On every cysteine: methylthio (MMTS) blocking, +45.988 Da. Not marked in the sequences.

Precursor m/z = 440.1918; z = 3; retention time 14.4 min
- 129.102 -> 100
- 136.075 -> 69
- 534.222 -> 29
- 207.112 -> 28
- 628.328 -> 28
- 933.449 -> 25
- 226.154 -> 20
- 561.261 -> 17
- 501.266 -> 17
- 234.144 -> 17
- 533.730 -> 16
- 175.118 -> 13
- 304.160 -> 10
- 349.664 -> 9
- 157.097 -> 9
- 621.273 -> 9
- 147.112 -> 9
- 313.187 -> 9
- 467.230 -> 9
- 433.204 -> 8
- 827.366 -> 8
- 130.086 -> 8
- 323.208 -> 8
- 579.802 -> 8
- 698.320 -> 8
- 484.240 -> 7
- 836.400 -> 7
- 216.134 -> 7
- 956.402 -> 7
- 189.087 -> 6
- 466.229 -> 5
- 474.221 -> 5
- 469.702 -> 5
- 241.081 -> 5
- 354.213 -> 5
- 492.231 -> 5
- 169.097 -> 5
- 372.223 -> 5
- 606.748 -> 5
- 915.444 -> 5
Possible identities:
1. AYQEEHQEER	99%
Modified residues: none
Elemental formula: C54H79N17O22
Monoisotopic mass: 1317.5586 Da
Intensity explained: 40%
Bond coverage: 7 of 9
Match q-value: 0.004
Source protein: Vacuolar protein 8 (AXG93_4242s1210, A0A176VVL9)
Position in protein: 216-225
Peptide ends: one end was not made by the enzyme
Order taken from the database: A1-Q3
Fragment assignments: 136.075 = imm. Y, 175.118 = y1, 207.112 = a2, 304.160 = y2, 349.664 = y5 2+, 433.204 = y3, 469.702 = y7-H2O 2+, 533.730 = y8-H2O 2+, 534.222 = y8-NH3 2+, 561.261 = y4, 698.320 = y5, 827.366 = y6, 956.402 = y7

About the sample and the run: The material is from Marchantia polymorpha. Digestion was done with trypsin. Fragment spectra were generated by HCD and measured on Orbitrap Exploris 480.